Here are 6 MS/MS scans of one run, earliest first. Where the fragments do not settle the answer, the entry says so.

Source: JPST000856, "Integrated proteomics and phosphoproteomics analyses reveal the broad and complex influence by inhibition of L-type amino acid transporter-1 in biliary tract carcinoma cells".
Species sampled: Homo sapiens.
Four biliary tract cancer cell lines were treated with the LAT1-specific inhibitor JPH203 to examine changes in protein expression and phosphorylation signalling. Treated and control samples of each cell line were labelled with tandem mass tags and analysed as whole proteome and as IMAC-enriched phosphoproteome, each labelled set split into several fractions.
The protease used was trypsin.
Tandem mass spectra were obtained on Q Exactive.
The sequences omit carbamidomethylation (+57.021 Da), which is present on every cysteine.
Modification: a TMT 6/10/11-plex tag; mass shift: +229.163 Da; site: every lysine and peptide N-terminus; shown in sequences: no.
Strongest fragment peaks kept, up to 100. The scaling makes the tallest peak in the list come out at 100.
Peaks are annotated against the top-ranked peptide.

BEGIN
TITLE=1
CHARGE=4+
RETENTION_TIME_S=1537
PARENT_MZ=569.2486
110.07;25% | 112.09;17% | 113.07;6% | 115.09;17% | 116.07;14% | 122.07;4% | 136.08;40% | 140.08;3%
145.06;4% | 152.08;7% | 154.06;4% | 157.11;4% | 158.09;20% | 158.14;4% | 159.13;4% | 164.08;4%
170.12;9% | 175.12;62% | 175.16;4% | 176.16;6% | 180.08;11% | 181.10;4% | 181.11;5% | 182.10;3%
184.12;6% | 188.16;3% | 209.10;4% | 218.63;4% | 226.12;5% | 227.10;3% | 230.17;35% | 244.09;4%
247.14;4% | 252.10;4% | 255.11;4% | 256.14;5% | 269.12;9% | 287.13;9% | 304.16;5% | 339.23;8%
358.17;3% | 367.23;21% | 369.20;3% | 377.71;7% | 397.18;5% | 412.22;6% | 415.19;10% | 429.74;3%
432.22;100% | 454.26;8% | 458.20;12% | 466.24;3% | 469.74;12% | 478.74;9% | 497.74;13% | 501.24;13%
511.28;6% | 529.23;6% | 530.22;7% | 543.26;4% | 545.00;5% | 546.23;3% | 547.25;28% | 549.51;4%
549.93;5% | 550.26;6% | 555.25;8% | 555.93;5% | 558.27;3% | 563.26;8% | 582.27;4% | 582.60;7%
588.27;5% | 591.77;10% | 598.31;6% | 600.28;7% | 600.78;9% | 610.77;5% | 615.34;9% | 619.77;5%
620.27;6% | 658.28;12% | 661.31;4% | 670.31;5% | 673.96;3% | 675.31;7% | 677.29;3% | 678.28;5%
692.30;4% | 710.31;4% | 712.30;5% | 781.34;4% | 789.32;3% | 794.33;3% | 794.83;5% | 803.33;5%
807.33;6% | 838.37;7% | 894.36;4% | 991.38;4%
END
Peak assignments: 175.12 is y1 +R | 304.16 is y2 +E | 432.22 is y4 +GA | 367.23 is b1 +H | 184.12 is b1²⁺ | 454.26 is b2 +S | 511.28 is b3 +G | 256.14 is b3²⁺ | 598.31 is b4 +S | 377.71 is b5²⁺ +R | 478.74 is b7²⁺ +SD | 543.26 is b8²⁺ +E | 600.78 is b9²⁺ +D | 157.11 is y1-H2O | 158.09 is y1-NH3 | 287.13 is y2-NH3 | 358.17 is y3-NH3 | 415.19 is y4-NH3 | 529.23 is y5-NH3 | 218.63 is b2-H2O²⁺ | 247.14 is b3-H2O²⁺ | 369.20 is b5-NH3²⁺ | 412.22 is b6-H2O²⁺ | 469.74 is b7-H2O²⁺ | 591.77 is b9-H2O²⁺ | 670.31 is b10-NH3²⁺ | 339.23 is a1 | 145.06 is int SG | 110.07 is immonium H | 112.09 is immonium R-NH3 | 136.08 is immonium Y | 230.17 is intact tag
Possible sequences: {"HSGSRSDEDRY[Phospho]QNGAER via the M+1 peak": "80%"}

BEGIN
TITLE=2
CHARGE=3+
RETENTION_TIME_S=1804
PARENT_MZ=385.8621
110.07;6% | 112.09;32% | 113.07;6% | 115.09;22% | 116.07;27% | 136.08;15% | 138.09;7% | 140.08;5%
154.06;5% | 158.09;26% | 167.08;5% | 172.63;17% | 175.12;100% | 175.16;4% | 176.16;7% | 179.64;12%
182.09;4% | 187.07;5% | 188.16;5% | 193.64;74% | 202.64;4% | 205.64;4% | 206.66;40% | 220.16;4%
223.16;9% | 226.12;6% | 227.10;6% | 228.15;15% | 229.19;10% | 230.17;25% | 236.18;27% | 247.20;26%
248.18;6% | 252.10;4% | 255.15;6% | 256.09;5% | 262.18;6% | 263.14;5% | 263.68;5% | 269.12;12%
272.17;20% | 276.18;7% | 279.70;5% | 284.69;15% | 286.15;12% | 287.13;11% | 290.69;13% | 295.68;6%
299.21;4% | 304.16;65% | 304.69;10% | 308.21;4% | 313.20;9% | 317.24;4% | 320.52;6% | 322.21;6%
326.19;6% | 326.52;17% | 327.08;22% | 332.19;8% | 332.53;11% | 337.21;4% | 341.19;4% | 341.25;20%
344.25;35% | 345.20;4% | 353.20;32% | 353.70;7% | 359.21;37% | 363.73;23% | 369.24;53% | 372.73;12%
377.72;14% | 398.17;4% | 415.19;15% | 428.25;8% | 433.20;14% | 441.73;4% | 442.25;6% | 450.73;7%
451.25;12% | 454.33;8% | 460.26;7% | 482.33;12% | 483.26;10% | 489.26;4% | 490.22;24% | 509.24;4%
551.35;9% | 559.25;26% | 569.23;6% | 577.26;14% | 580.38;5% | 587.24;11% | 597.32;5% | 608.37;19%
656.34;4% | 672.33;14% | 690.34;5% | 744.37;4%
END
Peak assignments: 175.12 is y1 +R | 304.16 is y2 +E | 433.20 is y3 +E | 490.22 is y4 +G | 193.64 is b1²⁺ +R | 158.09 is y1-NH3 | 286.15 is y2-H2O | 287.13 is y2-NH3 | 415.19 is y3-H2O | 559.25 is y5-H3PO4 | 672.33 is y6-H3PO4 | 482.33 is b2-NH3 | 284.69 is b3-H3PO4²⁺ | 313.20 is b4-H3PO4²⁺ | 377.72 is b5-H3PO4²⁺ | 442.25 is b6-H3PO4²⁺ | 353.20 is precursor-H3PO4³⁺ | 112.09 is immonium R-NH3 | 230.17 is intact tag
Possible sequences: {"RLS[Phospho]GEER": "99%"}
Formula: C41[13C]4H80N14[15N]O18P | Calculated mass: 1154.5648 Da | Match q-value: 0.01 | Protein: M-phase phosphoprotein 8 (MPHOSPH8, Q99549) | Location: 390-396 | Residues whose order the peaks leave open: L2-S3

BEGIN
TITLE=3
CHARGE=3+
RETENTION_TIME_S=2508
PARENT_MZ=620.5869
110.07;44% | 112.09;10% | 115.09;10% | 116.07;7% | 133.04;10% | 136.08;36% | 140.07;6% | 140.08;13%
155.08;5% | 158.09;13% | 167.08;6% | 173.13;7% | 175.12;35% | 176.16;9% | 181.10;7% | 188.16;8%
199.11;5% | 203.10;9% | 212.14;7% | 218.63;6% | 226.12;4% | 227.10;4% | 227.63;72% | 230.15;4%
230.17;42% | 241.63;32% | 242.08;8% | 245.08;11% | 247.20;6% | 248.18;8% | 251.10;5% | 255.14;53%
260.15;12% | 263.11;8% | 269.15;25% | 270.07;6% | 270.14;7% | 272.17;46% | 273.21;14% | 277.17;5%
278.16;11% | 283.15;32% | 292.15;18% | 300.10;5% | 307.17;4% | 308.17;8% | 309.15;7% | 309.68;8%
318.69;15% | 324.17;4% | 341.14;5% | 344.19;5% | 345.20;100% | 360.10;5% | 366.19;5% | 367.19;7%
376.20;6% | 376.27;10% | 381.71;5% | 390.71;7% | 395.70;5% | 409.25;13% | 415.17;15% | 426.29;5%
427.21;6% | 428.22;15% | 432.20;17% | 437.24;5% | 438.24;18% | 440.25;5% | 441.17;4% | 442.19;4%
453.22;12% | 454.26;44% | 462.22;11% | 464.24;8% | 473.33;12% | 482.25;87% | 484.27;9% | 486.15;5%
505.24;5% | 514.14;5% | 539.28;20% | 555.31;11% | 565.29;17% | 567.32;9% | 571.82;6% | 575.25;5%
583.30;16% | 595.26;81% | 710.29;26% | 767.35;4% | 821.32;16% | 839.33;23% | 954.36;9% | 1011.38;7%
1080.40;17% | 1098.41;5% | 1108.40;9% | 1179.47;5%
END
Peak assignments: 175.12 is y1 +R | 272.17 is y2 +P | 432.20 is y3 +C | 595.26 is y4 +Y | 710.29 is y5 +D | 839.33 is y6 +E | 954.36 is y7 +D | 1011.38 is y8 +G | 345.20 is b1 +D | 482.25 is b2 +H | 241.63 is b2²⁺ | 583.30 is b3 +T | 292.15 is b3²⁺ | 158.09 is y1-NH3 | 255.14 is y2-NH3 | 415.17 is y3-NH3 | 821.32 is y6-H2O | 1080.40 is y9-H3PO4 | 1179.47 is y10-H3PO4 | 464.24 is b2-H2O | 565.29 is b3-H2O | 283.15 is b3-H2O²⁺ | 376.20 is b5-H3PO4²⁺ | 462.22 is b7-H3PO4²⁺ | 454.26 is a2 | 555.31 is a3 | 245.08 is int DE | 360.10 is int DED | 110.07 is immonium H | 112.09 is immonium R-NH3 | 133.04 is immonium C(cam) | 136.08 is immonium Y | 230.17 is intact tag
Possible sequences: {"DHTVS[Phospho]GDEDYCPR": "98%"}
Formula: C70[13C]4H112N20[15N]O31PS | Calculated mass: 1858.7396 Da | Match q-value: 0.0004 | Protein: Tyrosine-protein kinase BAZ1B (BAZ1B, Q9UIG0) | Location: 943-955 | Residues whose order the peaks leave open: V4-S5

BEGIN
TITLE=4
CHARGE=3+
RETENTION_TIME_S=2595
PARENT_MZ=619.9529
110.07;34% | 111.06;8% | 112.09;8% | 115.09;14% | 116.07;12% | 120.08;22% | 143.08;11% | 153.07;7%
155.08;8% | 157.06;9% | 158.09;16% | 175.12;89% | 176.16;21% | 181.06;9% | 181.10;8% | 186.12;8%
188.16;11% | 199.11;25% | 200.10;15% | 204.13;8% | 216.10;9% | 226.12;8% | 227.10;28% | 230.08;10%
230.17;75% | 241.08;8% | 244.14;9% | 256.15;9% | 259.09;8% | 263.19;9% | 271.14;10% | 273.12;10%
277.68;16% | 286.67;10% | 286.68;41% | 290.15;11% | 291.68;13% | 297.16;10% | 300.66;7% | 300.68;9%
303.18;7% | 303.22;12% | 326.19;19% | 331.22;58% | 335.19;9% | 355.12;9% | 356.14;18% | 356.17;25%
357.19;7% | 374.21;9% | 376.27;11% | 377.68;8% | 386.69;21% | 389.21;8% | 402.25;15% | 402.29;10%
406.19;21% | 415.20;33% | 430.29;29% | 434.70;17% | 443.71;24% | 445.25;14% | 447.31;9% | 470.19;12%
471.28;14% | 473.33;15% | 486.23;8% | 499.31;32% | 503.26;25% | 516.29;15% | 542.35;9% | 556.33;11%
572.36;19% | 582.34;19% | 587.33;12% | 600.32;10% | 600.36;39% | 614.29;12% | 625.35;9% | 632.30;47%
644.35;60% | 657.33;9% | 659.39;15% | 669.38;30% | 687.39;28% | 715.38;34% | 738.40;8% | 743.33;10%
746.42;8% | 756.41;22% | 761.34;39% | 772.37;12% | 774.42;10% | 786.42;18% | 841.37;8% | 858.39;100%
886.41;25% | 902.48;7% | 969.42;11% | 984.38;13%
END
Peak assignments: 175.12 is y1 +R | 290.15 is y2 +D | 389.21 is y3 +V | 503.26 is y4 +N | 632.30 is y5 +E | 761.34 is y6 +E | 858.39 is y7 +P | 331.22 is b1 +T | 430.29 is b2 +V | 158.09 is y1-NH3 | 273.12 is y2-NH3 | 486.23 is y4-NH3 | 743.33 is y6-H2O | 841.37 is y7-NH3 | 969.42 is y8-NH3 | 499.31 is b3-H3PO4 | 600.36 is b4-H3PO4 | 687.39 is b5-H3PO4 | 774.42 is b6-H3PO4 | 902.48 is b7-H3PO4 | 303.22 is a1 | 402.29 is a2 | 356.14 is int PEE | 470.19 is int PEEN | 112.09 is immonium R-NH3 | 230.17 is intact tag
Possible sequences: {"TVS[Phospho]TSSQPEENVDR": "80%", "TVST[Phospho]SSQPEENVDR": "15%"}
Protein: Tyrosine-protein kinase ABL2 (ABL2, P42684) | Location: 815-828

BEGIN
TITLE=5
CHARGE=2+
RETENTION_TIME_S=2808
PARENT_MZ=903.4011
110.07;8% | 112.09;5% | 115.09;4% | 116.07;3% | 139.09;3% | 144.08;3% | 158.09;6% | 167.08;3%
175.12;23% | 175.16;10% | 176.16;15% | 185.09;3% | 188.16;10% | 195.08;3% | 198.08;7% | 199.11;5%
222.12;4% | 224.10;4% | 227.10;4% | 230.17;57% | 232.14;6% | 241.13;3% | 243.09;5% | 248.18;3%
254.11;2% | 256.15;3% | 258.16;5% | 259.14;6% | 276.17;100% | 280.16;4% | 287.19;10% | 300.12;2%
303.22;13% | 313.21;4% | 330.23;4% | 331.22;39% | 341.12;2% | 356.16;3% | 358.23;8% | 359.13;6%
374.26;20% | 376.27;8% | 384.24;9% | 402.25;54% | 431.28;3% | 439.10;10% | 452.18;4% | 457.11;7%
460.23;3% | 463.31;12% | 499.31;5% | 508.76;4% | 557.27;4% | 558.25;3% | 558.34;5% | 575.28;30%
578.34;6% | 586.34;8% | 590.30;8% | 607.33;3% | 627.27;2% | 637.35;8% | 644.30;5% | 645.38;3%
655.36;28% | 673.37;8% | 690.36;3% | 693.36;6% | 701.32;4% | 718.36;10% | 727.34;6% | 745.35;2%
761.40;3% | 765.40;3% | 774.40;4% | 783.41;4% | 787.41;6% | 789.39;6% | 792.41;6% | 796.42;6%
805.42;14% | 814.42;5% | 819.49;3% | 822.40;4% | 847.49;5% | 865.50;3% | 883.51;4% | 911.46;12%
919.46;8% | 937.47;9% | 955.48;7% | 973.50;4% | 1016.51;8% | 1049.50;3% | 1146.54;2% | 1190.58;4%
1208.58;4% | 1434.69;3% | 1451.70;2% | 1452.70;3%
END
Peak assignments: 175.12 is y1 +R | 276.17 is y2 +T | 575.28 is y5 +PSD | 331.22 is b1 +T | 402.25 is b2 +A | 499.31 is b3 +P | 586.34 is b4 +S | 158.09 is y1-NH3 | 258.16 is y2-H2O | 259.14 is y2-NH3 | 557.27 is y5-H2O | 558.25 is y5-NH3 | 644.30 is y6-H3PO4 | 745.35 is y7-H3PO4 | 955.48 is y9-H3PO4 | 384.24 is b2-H2O | 655.36 is b5-H3PO4 | 865.50 is b7-H3PO4 | 303.22 is a1 | 374.26 is a2 | 558.34 is a4 | 167.08 is int PS-H2O | 185.09 is int PS | 300.12 is int PSD | 112.09 is immonium R-NH3 | 230.17 is intact tag
Possible sequences: {"TAPSS[Phospho]PLTS[Phospho]PSDTR": "95%"}
Formula: C66[13C]4H119N18[15N]O32P2 | Calculated mass: 1804.7848 Da | Protein: Testis-expressed protein 2 (TEX2, Q8IWB9) | Location: 262-275 | Residues whose order the peaks leave open: S5-S9, P10-D12

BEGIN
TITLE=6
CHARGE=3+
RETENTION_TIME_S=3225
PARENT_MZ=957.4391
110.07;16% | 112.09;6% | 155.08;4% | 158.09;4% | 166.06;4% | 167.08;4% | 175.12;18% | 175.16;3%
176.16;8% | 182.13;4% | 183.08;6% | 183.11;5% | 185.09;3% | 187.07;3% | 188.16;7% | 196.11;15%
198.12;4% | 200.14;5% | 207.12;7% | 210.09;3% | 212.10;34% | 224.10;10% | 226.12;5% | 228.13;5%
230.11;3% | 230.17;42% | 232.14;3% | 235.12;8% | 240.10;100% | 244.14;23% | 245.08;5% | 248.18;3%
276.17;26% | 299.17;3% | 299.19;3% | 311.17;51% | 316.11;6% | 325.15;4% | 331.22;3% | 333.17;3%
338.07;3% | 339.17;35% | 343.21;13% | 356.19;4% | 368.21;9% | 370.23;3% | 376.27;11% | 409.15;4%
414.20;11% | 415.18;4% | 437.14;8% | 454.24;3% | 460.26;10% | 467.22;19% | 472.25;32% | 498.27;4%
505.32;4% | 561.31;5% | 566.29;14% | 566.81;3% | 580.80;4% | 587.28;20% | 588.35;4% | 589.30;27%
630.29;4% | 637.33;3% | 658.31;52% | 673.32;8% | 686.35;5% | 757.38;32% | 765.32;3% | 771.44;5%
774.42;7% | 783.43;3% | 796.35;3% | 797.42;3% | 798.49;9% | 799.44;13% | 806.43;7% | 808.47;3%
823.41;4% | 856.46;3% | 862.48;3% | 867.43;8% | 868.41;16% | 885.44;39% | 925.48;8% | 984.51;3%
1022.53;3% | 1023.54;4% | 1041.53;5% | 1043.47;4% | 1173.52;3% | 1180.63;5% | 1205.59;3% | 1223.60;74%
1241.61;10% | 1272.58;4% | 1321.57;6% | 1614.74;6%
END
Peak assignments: 175.12 is y1 +R | 276.17 is y2 +T | 673.32 is y6 | 1043.47 is y10 | 331.22 is b1 +T | 460.26 is b2 +E | 589.30 is b3 +E | 686.35 is b4 +P | 799.44 is b5 +L | 856.46 is b6 +G | 158.09 is y1-NH3 | 925.48 is b7-H3PO4 | 1022.53 is b8-H3PO4 | 561.31 is a3 | 771.44 is a5 | 110.07 is immonium H | 112.09 is immonium R-NH3 | 230.17 is intact tag
Possible sequences: {"TEEPLGS[Phospho]PHPSGTVESPGEGPQDTR": "45%", "TEEPLGSPHPSGT[Phospho]VESPGEGPQDTR": "15%", "TEEPLGSPHPS[Phospho]GTVESPGEGPQDTR": "15%", "TEEPLGSPHPSGTVES[Phospho]PGEGPQDTR": "10%"}
Protein: Zinc finger protein 446 (ZNF446, Q9NWS9) | Location: 131-155